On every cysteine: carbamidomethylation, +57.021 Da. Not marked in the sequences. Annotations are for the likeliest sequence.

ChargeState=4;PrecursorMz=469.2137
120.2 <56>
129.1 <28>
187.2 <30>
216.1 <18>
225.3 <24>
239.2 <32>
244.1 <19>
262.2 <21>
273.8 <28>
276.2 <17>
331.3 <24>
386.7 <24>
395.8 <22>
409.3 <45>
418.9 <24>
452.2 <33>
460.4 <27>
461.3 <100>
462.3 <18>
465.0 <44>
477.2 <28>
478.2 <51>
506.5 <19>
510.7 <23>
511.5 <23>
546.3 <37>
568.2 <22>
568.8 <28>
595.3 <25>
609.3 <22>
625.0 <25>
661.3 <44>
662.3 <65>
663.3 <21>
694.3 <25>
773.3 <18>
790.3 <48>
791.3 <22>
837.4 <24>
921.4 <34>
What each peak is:
- y2, 262.2
- y3, 409.3
- y4, 546.3
- y4^2+, 273.8
- y5, 661.3
- y5^2+, 331.3
- y6, 790.3
- y6^2+, 395.8
- y7, 921.4
- y7^2+, 461.3
- y8^2+, 510.7
- y9^2+, 568.2
- y10^2+, 625.0
- y12^3+, 506.5
- b2^2+, 129.1
- y2-18, 244.1
- y6-17, 773.3
- b4-17, 478.2
- b5-17, 609.3
- b7-17, 837.4
- b7-18^2+, 418.9
- b8^2+ or b4-18, 477.2
- parent-18^4+, 465.0
- imm F, 120.2
- y6 iso1, 791.3
Interpretation: QQTHMLDVMQ[Deamidated]DHFSR, probability 0.98
Formula: C78H120N24O26S2; Calculated mass: 1872.8247 Da; From protein: Clusterin (CLU, P10909); Protein positions: 168-182; Order taken from the database: H4-M5, S14-R15

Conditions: Taxon: Homo sapiens. Recorded for this sample: material: cerebrospinal fluid. Proteolytic enzyme: trypsin. Precursors were fragmented using HCD; instrument: Orbitrap Fusion Lumos. Fragment m/z values are accurate only to about 0.5.